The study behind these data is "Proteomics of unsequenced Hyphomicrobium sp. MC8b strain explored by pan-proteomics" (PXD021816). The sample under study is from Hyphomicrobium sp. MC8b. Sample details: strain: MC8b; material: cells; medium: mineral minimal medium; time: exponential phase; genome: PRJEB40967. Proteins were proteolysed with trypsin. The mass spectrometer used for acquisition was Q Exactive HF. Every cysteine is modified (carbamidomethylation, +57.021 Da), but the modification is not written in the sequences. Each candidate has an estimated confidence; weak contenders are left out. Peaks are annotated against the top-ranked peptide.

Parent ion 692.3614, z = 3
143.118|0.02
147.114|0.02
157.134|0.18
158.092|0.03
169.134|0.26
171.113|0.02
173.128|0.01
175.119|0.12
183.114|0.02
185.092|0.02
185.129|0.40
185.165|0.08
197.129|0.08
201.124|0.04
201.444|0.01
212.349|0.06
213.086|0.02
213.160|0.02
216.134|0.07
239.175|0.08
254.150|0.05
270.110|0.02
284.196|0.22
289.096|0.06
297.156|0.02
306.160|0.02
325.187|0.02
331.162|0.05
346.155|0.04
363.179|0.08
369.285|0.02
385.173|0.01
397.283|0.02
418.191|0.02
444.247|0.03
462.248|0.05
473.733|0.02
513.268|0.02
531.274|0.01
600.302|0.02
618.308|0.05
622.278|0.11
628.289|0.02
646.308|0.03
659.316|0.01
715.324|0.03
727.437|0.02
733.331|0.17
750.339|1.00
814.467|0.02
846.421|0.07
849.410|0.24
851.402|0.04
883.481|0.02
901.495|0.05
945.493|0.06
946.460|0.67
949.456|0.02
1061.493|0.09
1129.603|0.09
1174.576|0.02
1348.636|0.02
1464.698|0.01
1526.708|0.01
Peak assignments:
175.119  y1
306.160  y2
363.179  y3
462.248  y4
622.278  y5
750.339  y7
849.410  y8
946.460  y9
473.733  y9 2+
1061.493  y10
1174.576  y11
1348.636  y13
185.129  b2
284.196  b3
397.283  b4
727.437  b7
814.467  b8
901.495  b9
1129.603  b11
158.092  y1-NH3
346.155  y3-NH3
883.481  b9-H2O
157.134  a2
369.285  a4
143.118  internal-AV-CO
169.134  internal-PV-CO
171.113  internal-AV
173.128  internal-IS-CO
183.114  internal-IS-H2O
185.092  internal-DP-CO
185.165  internal-VI-CO
197.129  internal-PV
201.124  internal-IS
213.086  internal-DP
213.160  internal-VI
216.134  internal-SK
254.150  internal-PVG
289.096  internal-GAC
325.187  internal-PVGA
331.162  internal-SKD
418.191  internal-SKDS
444.247  internal-ISKD
Rank 1: IAVISKDSSIDPVGACVGMR
Confidence: 0.99
Could also be: none
Molecular formula: C87H151N25O29S2 | Theoretical neutral mass: 2074.0551 Da | Bonds covered: 15 of 19 | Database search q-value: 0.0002 | Precursor neutral mass: 2074.062 Da